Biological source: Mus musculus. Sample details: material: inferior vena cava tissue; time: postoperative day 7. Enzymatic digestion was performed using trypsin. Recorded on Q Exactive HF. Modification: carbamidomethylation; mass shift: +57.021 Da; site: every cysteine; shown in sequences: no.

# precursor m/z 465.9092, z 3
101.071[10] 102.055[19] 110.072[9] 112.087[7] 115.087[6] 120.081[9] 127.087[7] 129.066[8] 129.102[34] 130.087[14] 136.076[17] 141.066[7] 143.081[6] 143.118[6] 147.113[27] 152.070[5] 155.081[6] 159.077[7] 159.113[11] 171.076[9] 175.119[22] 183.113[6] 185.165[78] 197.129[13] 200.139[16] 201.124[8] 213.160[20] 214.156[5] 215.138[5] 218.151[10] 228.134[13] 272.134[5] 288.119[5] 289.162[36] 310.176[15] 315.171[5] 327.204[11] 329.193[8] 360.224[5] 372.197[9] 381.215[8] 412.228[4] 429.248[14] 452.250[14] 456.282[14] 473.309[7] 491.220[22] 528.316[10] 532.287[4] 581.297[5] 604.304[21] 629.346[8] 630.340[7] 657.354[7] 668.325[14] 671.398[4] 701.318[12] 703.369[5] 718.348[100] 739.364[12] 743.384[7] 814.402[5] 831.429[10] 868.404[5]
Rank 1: KNSVVEASEAAYK
Est. probability: 99%
Mods: none | Elemental formula: C60H98N16O22 | Calculated mass: 1394.7042 Da | Mass error: +1.2 ppm | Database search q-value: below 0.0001 | Precursor neutral mass: 1394.706 Da
Peak labels: 102.055 immonium E; 129.102 y1-H2O; 130.087 y1-NH3; 136.076 immonium Y; 147.113 y1; 310.176 y2; 381.215 y3; 429.248 b4; 452.250 y4; 528.316 b5; 581.297 y5; 657.354 b6; 668.325 y6; 739.364 y7; 868.404 y8